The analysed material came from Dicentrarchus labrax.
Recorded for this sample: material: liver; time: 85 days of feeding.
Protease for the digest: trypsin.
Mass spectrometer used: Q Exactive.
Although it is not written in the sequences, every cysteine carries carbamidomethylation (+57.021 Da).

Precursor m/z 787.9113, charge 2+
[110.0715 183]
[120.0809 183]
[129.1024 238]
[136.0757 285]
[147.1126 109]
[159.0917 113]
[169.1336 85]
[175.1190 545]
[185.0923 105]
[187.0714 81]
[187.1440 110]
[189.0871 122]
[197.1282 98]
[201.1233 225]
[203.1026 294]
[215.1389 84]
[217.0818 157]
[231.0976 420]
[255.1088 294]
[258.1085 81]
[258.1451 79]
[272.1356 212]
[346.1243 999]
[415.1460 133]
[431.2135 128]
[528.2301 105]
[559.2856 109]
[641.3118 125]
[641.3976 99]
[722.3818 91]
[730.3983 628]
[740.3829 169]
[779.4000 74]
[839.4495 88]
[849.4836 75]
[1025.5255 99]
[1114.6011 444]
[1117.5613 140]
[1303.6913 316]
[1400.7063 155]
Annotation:
120.08  imm. F
175.12  y1
255.11  b2-17
272.14  b2
346.12  int. EES
730.40  y12^2
779.40  parent-17^2
849.48  y7
1025.53  b9
1303.69  y11
1400.71  b12
Assignment: DRPVEESLVLFDR 90%
Elemental formula: C69H111N19O23 | Calculated monoisotopic mass: 1573.8100 Da | Error: -1.3 ppm | Cleavages seen: 5 of 12 | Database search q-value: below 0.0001 | Observed mass: 1573.808 Da | Residues whose order the peaks leave open: P3-E6, S7-V9, L10-D12